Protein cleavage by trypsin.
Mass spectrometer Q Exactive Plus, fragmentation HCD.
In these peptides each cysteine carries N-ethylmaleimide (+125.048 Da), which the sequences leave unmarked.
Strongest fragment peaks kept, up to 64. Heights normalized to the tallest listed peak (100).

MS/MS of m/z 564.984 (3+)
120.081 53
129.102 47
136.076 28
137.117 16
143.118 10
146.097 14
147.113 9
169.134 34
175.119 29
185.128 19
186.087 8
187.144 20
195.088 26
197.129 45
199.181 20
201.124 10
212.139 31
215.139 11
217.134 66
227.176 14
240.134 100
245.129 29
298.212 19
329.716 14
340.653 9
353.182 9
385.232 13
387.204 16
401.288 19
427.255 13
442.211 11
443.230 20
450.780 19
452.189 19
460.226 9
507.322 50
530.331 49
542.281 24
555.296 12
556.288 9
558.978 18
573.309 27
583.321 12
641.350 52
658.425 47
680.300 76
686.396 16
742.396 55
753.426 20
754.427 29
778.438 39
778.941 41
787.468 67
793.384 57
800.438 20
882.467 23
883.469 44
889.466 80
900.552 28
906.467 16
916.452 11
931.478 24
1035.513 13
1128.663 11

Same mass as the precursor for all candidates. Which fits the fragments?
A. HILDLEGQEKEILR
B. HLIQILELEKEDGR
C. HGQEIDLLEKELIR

HGQEIDLLEKELIR (C).

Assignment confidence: 0.99
Fragment matches: y1+ (175.119), b2+ (195.088), y5++ (329.716), b6++ (340.653), y6-H2O++ (385.232), y3+ (401.288), y7++ (450.780), b4+ (452.189), y8++ (507.322), y4+ (530.331), precursor-H2O+++ (558.978), y5+ (658.425), b6+ (680.300), y13++ (778.438), y13++ isotope (778.941), y6+ (787.468), b7+ (793.384), y7+ (900.552), b8+ (906.467), b9+ (1035.513), y9+ (1128.663)